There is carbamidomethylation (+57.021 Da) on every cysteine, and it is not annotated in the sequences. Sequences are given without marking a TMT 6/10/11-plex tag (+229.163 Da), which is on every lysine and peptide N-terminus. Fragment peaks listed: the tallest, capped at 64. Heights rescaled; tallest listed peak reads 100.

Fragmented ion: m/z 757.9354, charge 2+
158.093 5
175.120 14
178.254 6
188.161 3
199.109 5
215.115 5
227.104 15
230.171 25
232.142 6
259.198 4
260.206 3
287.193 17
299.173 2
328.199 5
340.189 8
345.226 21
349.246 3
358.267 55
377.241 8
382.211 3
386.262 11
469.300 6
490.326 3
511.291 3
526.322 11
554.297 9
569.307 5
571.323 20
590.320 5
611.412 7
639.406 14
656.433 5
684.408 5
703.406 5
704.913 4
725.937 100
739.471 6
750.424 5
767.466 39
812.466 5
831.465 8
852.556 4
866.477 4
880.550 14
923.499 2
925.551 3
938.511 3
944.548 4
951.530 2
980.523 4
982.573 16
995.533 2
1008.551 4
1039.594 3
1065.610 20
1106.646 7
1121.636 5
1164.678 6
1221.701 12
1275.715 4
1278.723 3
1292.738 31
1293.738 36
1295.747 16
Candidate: GVM[Oxidation]GLQIPEIGR
Conf.: almost certain
Modifications: oxidation on M3
Calculated monoisotopic mass: 1513.8489 Da
Mass error: +4.8 ppm
Share of listed intensity explained: 68%
Cleavages seen: 10 of 11
From protein: HAD-superfamily hydrolase, subfamily IA, variant 1 (Dhaf_1082, B8FZR8)
Protein's organism: Desulfitobacterium hafniense
Measured neutral mass: 1513.856 Da
Fragment assignments:
725.937 → prec-CH4SO²⁺
358.267 → a2
767.466 → b6-CH4SO
230.171 → tag ion
345.226 → y3
571.323 → y5
1065.610 → y10-CH4SO
287.193 → b1
982.573 → y9
639.406 → b5-CH4SO
880.550 → b7-CH4SO
175.120 → y1
386.262 → b2
526.322 → b4-CH4SO
554.297 → y5-NH3
831.465 → b6
340.189 → int. IPE
1106.646 → b9-CH4SO
1164.678 → y11-CH4SO
469.300 → b3-CH4SO
232.142 → y2
328.199 → y3-NH3
590.320 → b4
215.115 → y2-NH3
703.406 → b5
684.408 → y6
812.466 → y7
158.093 → y1-NH3
259.198 → a1
944.548 → b7
925.551 → y8
299.173 → int. GLQ

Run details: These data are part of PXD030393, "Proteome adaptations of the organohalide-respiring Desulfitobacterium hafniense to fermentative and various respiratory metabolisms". Origin (species): Desulfitobacterium hafniense DCB-2. Experimental condition: strain: DCB-2; material: cells; extract: OFF-Gel peptide fraction; fraction: 07. Digestion enzyme: trypsin. Instrument used: Orbitrap Fusion Lumos. Fragmentation used: HCD.